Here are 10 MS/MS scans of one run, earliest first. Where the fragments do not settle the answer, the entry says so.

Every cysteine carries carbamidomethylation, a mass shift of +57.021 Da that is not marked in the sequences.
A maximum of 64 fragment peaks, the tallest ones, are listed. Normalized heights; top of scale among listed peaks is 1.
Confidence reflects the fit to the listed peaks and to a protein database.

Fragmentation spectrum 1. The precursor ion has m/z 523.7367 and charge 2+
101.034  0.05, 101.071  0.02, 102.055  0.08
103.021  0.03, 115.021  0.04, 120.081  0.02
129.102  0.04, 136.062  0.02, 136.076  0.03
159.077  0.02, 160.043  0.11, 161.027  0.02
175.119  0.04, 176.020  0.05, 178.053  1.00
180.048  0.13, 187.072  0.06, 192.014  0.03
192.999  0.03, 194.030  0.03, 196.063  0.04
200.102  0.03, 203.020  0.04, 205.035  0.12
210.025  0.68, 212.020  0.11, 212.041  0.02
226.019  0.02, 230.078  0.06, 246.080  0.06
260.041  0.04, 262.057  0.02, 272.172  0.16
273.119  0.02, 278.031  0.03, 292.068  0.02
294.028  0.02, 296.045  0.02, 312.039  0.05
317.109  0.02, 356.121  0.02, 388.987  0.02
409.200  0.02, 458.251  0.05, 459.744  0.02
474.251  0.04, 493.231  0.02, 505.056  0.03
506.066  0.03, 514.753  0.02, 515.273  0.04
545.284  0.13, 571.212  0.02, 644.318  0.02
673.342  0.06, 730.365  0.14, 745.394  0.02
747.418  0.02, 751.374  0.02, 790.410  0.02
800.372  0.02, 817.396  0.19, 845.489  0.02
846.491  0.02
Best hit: [Carbamyl]-GESGQSWPR
ID confidence: highly likely, 85%
Next best: something else - less likely, 15%
Mass error: +1.1 ppm | Cleavages seen: 8 of 8
Fragment assignments: 101.034 [b1] | 101.071 [immonium Q] | 102.055 [immonium E] | 175.119 [y1] | 230.078 [b2] | 272.172 [y2] | 273.119 [int. SGQ] | 317.109 [b3] | 356.121 [b4-H2O] | 409.200 [y7++] | 458.251 [y3] | 545.284 [y4] | 571.212 [b6-H2O] | 673.342 [y5] | 730.365 [y6] | 800.372 [y7-NH3] | 817.396 [y7]

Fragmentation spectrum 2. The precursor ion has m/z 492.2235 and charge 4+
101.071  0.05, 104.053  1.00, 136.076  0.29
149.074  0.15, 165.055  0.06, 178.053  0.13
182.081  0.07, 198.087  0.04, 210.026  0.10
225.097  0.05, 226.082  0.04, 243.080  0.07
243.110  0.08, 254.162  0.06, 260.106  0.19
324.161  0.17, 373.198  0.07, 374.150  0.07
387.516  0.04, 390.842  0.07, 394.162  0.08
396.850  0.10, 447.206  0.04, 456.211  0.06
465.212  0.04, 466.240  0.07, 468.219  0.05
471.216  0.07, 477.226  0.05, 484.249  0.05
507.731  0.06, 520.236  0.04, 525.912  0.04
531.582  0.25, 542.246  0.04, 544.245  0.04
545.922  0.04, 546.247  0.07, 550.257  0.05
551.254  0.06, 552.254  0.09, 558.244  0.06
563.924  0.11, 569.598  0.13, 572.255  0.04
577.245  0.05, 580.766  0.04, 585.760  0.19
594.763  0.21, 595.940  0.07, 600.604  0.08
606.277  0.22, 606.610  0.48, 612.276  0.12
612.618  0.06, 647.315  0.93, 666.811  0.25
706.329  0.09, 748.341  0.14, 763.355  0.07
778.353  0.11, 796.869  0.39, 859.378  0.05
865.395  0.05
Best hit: MQNPYSRHSSMPRPDY
ID confidence: almost certain, 99%
Mass error: +1.4 ppm | Cleavages seen: 12 of 15
Fragment assignments: 101.071 [immonium Q] | 104.053 [immonium M] | 136.076 [immonium Y] | 182.081 [y1] | 225.097 [int. HS] | 243.080 [b2-NH3] | 243.110 [int. QN] | 254.162 [int. PR] | 260.106 [b2] | 324.161 [y5++] | 374.150 [b3] | 394.162 [y3] | 396.850 [b10+++] | 466.240 [int. PRPD] | 507.731 [b8++] | 531.582 [y13+++] | 542.246 [b9-H2O++] | 550.257 [y4] | 551.254 [b9++] | 569.598 [y14+++] | 585.760 [b10-H2O++] | 594.763 [b10++] | 612.276 [y15+++] | 647.315 [y5] | 666.811 [y11++] | 748.341 [y12++] | 778.353 [y6] | 796.869 [y13++] | 859.378 [b7-H2O] | 865.395 [y7]

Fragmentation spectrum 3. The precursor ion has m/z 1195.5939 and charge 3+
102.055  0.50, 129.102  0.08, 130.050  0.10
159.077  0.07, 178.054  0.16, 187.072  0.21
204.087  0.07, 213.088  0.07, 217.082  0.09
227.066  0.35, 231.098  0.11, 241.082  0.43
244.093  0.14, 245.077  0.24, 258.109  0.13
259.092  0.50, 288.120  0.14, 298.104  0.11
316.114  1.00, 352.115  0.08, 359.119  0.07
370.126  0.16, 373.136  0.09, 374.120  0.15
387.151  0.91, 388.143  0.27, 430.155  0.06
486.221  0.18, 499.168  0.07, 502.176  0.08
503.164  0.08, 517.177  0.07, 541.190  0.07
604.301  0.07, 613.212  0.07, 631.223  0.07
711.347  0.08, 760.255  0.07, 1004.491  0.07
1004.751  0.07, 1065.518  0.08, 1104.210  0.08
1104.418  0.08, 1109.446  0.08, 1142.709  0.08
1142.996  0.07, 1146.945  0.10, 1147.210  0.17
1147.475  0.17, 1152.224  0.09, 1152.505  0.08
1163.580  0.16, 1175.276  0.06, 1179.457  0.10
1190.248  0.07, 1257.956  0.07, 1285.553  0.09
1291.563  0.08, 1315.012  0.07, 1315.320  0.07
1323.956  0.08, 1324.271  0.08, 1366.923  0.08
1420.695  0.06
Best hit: EDGAISTIVLRGSTDNLM[Oxidation]DDIERAVDDGVNTFK picked at isotope +2
ID confidence: about even, 55%
Next best: something else - about even, 45%
Fragment assignments: 102.055 [a1] | 129.102 [y1-H2O] | 217.082 [a2] | 227.066 [b2-H2O] | 245.077 [b2] | 373.136 [b4] | 486.221 [b5] | 1065.518 [y10]

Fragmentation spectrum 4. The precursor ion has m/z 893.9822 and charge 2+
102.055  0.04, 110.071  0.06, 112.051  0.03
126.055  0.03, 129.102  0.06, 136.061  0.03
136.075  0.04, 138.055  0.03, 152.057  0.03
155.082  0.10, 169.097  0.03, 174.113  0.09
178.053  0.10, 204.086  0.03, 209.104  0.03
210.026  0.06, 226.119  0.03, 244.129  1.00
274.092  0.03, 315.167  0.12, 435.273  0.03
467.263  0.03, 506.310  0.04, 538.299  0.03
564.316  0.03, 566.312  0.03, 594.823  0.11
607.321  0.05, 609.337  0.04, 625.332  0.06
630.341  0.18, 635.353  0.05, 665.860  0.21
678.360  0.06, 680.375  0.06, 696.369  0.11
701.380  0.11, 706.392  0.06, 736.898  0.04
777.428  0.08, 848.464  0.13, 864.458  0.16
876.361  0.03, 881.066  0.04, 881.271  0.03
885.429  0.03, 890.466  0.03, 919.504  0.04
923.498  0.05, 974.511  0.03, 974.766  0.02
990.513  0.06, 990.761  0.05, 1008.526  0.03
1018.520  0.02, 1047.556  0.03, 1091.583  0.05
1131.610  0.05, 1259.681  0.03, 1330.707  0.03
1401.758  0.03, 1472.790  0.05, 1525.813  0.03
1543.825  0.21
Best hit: SLAGPAGAAPAPGLGAAAAAPGA
ID confidence: highly likely, 90%
Mass error: +7.0 ppm | Cleavages seen: 9 of 22
Fragment assignments: 155.082 [int. GP] | 169.097 [int. PA] | 226.119 [y3-H2O] | 244.129 [y3] | 315.167 [y4] | 467.263 [int. PGLGAA] | 607.321 [b8-H2O] | 625.332 [b8] | 678.360 [b9-H2O] | 696.369 [b9] | 864.458 [b11] | 923.498 [y12] | 1091.583 [y14] | 1131.610 [b14] | 1259.681 [b16] | 1330.707 [b17] | 1401.758 [b18] | 1472.790 [b19] | 1525.813 [b20-H2O] | 1543.825 [b20]

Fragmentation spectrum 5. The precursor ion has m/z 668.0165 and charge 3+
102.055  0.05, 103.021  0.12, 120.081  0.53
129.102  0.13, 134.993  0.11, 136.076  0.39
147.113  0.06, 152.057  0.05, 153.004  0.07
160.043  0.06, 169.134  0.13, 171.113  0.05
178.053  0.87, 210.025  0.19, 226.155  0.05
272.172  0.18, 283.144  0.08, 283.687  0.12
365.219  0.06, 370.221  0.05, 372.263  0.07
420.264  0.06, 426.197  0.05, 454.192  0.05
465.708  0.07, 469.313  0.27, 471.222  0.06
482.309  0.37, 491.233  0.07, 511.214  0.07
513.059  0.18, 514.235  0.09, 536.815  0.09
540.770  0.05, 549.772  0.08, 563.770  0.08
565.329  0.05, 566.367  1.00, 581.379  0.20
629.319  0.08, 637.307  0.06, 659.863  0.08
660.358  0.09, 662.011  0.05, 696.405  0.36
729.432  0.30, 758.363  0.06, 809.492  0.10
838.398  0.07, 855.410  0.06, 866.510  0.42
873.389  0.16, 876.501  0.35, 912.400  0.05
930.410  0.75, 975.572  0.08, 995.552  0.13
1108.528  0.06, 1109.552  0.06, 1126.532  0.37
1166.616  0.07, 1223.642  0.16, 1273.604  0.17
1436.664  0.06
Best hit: unassigned

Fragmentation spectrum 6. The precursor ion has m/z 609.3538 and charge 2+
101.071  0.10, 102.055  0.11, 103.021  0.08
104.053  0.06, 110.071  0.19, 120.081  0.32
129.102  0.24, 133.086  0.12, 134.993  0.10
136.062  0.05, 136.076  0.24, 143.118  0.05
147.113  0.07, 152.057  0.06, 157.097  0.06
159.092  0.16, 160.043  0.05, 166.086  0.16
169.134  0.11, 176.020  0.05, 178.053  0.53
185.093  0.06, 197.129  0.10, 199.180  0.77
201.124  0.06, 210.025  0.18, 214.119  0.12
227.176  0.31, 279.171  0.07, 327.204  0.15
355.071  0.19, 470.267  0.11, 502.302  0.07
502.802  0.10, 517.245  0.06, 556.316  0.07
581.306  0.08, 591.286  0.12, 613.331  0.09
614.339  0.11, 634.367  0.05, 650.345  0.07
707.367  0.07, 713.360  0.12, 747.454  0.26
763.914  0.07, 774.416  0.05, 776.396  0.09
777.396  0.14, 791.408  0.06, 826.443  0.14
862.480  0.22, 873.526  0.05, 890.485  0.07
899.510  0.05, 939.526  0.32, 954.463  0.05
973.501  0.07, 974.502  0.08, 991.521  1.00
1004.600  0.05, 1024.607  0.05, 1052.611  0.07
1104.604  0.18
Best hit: IIEDLRAQIF
ID confidence: almost certain, 99%
Mass error: +9.4 ppm | Cleavages seen: 7 of 9
Fragment assignments: 101.071 [immonium Q] | 102.055 [immonium E] | 120.081 [immonium F] | 166.086 [y1] | 199.180 [a2] | 227.176 [b2] | 279.171 [y2] | 470.267 [b8++] | 634.367 [y5] | 747.454 [y6] | 862.480 [y7] | 939.526 [b8] | 974.502 [y8-NH3] | 991.521 [y8] | 1052.611 [b9] | 1104.604 [y9]

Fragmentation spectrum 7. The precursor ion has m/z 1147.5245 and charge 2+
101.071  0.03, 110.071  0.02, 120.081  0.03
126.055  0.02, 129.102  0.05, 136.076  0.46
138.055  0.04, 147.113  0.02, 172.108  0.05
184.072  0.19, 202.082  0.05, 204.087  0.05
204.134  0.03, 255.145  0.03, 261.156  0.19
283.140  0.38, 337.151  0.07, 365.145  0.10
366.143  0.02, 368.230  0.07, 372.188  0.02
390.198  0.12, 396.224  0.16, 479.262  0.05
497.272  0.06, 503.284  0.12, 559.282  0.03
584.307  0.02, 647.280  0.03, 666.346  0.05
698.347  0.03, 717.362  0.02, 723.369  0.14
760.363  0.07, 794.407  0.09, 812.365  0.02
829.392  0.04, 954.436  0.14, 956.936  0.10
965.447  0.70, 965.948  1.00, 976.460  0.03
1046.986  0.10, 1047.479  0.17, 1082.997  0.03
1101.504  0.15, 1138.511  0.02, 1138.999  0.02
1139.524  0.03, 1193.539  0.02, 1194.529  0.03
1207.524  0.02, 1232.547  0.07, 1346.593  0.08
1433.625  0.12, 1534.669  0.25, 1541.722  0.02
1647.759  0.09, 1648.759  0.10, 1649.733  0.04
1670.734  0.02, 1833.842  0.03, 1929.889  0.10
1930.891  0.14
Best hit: [Carbamyl]-SAYPGQITSNMFCAGYLEGGK
ID confidence: more likely than not, 80%
Next best: something else - less likely, 20%
Fragment assignments: 101.071 [immonium Q] | 120.081 [immonium F] | 129.102 [y1-H2O] | 136.076 [immonium Y] | 147.113 [y1] | 184.072 [b2-H2O] | 202.082 [b2] | 204.134 [y2] | 261.156 [y3] | 283.140 [int. PGQ] | 337.151 [a3] | 365.145 [b3] | 372.188 [y4-H2O] | 390.198 [y4] | 396.224 [int. PGQI] | 497.272 [int. PGQIT] | 503.284 [y5] | 584.307 [int. PGQITS] | 647.280 [b6] | 666.346 [y6] | 723.369 [y7] | 760.363 [b7] | 794.407 [y8] | 954.436 [y9] | 956.936 [y18-NH3++] | 965.447 [y18++] | 965.948 [y18++ iso1] | 1046.986 [y19++] | 1047.479 [y19++ iso1] | 1101.504 [y10] | 1138.511 [prec-H2O++] | 1138.999 [prec-NH3++] | 1232.547 [y11] | 1346.593 [y12] | 1433.625 [y13] | 1534.669 [y14] | 1647.759 [y15] | 1648.759 [y15 iso1] | 1929.889 [y18] | 1930.891 [y18 iso1]

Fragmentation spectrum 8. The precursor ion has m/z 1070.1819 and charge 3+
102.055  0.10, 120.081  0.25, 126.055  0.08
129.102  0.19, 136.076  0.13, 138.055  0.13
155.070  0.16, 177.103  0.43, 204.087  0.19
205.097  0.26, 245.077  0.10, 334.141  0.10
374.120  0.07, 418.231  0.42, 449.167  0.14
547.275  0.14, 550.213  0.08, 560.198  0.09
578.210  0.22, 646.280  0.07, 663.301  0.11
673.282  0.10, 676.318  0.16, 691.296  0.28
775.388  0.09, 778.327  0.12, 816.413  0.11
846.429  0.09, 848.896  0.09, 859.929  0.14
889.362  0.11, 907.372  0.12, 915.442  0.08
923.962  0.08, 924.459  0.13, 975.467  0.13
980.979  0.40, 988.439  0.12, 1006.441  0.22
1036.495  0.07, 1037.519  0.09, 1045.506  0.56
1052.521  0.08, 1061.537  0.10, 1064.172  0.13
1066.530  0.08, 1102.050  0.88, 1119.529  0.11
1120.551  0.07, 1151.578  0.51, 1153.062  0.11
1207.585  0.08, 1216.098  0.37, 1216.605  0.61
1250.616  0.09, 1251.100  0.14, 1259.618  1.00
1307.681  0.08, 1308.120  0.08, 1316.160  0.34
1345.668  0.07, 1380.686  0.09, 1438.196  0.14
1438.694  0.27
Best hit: GFEDELSEVLENQSSQAELKEAVEEPSSK
ID confidence: almost certain, 99%
Mass error: +9.2 ppm | Cleavages seen: 19 of 28
Fragment assignments: 102.055 [immonium E] | 120.081 [immonium F] | 129.102 [y1-H2O] | 177.103 [a2] | 205.097 [b2] | 245.077 [int. ED] | 334.141 [b3] | 374.120 [int. EDE] | 418.231 [y4] | 449.167 [b4] | 547.275 [y5] | 550.213 [a5] | 560.198 [b5-H2O] | 578.210 [b5] | 663.301 [a6] | 673.282 [b6-H2O] | 676.318 [y6] | 691.296 [b6] | 775.388 [y7] | 778.327 [b7] | 816.413 [y15++] | 846.429 [y8] | 859.929 [y16++] | 889.362 [b8-H2O] | 907.372 [b8] | 915.442 [y17-NH3++] | 923.962 [y17++] | 924.459 [y17++ iso1] | 975.467 [y9] | 980.979 [y18++] | 988.439 [b9-H2O] | 1006.441 [b9] | 1036.495 [y19-H2O++] | 1045.506 [y19++] | 1064.172 [prec-H2O+++] | 1102.050 [y20++] | 1119.529 [b10] | 1151.578 [y21++] | 1207.585 [y22-NH3++] | 1216.098 [y22++] | 1216.605 [y22++ iso1] | 1250.616 [y23-H2O++] | 1251.100 [y23-NH3++] | 1259.618 [y23++] | 1316.160 [y24++] | 1380.686 [y25++] | 1438.196 [y26++] | 1438.694 [y26++ iso1]

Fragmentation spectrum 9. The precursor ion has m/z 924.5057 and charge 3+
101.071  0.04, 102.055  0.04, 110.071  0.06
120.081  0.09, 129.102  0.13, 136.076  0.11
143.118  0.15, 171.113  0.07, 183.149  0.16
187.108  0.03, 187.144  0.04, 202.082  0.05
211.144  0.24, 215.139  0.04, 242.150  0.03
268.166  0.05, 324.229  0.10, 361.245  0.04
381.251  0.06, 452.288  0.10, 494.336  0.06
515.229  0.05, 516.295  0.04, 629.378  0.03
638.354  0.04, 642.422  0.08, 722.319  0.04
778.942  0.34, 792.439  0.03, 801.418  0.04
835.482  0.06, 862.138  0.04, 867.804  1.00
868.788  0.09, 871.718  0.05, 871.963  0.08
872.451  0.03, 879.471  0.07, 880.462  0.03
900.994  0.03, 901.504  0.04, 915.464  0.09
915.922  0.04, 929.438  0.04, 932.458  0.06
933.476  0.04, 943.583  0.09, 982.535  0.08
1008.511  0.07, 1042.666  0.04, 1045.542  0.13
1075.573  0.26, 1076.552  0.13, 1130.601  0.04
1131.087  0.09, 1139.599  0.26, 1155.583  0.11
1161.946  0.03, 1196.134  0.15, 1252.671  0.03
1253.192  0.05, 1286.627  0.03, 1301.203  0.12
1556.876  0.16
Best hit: AVPLIQGEYMIPCEKVSTLPAITLK
ID confidence: almost certain, 99%
Mass error: -2.2 ppm | Cleavages seen: 13 of 24
Fragment assignments: 101.071 [immonium Q] | 102.055 [immonium E] | 129.102 [y1-H2O] | 136.076 [immonium Y] | 143.118 [a2] | 171.113 [b2] | 268.166 [b3] | 324.229 [int. PLI] | 361.245 [y3] | 381.251 [b4] | 452.288 [int. PLIQ] | 494.336 [b5] | 515.229 [int. PCEK] | 638.354 [int. PLIQGE] | 642.422 [y6] | 778.942 [y14++] | 835.482 [y15++] | 867.804 [y23+++] | 900.994 [y16++] | 943.583 [y9] | 982.535 [y17++] | 1042.666 [y10] | 1075.573 [y19++] | 1130.601 [y20-H2O++] | 1131.087 [y20-NH3++] | 1139.599 [y20++] | 1196.134 [y21++] | 1252.671 [y22++] | 1301.203 [y23++] | 1556.876 [y14]

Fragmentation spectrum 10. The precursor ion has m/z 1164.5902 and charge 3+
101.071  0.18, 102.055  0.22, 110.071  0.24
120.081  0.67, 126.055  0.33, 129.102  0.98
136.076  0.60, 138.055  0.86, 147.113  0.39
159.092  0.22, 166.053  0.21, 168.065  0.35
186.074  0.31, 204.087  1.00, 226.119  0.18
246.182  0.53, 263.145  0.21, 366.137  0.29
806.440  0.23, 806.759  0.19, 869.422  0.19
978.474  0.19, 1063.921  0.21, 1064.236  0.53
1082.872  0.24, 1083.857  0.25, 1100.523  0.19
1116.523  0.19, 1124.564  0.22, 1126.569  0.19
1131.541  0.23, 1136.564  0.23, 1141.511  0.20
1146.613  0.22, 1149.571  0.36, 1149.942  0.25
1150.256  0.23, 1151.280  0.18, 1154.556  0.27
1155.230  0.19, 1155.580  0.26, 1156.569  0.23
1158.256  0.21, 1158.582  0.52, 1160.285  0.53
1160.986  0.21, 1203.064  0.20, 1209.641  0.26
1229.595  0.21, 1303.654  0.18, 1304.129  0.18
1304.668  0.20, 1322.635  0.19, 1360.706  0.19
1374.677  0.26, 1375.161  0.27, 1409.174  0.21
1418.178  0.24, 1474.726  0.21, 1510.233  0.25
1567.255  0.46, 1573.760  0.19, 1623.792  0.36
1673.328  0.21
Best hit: not identified

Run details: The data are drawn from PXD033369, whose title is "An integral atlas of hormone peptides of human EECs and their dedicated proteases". Organism of origin: Homo sapiens. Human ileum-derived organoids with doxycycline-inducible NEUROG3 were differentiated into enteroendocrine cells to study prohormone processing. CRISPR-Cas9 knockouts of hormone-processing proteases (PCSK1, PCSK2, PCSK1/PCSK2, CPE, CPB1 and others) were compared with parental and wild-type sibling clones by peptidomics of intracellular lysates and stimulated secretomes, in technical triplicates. The sample: genotype: CPE knockout. Digestion of the proteins employed trypsin. Instrument for these spectra: Orbitrap Exploris 480.